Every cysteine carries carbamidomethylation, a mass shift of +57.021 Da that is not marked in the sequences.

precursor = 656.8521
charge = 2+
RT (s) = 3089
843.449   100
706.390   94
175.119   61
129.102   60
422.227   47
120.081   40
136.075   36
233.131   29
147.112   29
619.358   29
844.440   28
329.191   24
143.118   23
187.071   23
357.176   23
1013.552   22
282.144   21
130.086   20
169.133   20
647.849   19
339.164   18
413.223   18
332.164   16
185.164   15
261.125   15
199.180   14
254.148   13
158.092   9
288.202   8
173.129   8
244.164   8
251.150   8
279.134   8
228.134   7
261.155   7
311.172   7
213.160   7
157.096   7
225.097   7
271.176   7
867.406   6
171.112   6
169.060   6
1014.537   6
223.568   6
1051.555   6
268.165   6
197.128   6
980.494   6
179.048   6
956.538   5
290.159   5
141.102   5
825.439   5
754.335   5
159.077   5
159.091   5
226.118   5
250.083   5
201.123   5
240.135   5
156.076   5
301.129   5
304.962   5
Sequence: EGLGIHSSMILR [0.99]
Molecular formula: C56H97N17O17S
Monoisotopic mass: 1311.6969 Da
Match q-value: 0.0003
Protein: Zinc finger ZZ-type and EF-hand domain-containing protein 1 (Zzef1, Q5SSH7)
Residues: 177-188
Taxon: Mus musculus
Neutral mass: 1311.690 Da
Explained peaks: 143.118 [int. GL-CO] | 158.092 [y1-NH3] | 159.077 [a2] | 169.060 [b2-H2O] | 171.112 [int. GL] | 175.119 [y1] | 187.071 [b2] | 225.097 [int. HS] | 228.134 [int. GLG] | 251.150 [int. IH] | 271.176 [y2-NH3] | 282.144 [b3-H2O] | 288.202 [y2] | 332.164 [int. SMI] | 339.164 [b4-H2O] | 357.176 [b4] | 413.223 [y7-H2O++] | 422.227 [y7++] | 619.358 [y5] | 647.849 [precursor-H2O++] | 706.390 [y6] | 825.439 [y7-H2O] | 843.449 [y7] | 956.538 [y8] | 1013.552 [y9]

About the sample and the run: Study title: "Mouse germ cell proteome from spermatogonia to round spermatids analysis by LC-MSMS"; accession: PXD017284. The sample was taken from Mus musculus. Sample details: material: male germ cells; fraction: fraction 4. The enzyme used for digestion was trypsin. These are HCD spectra acquired on Q Exactive HF.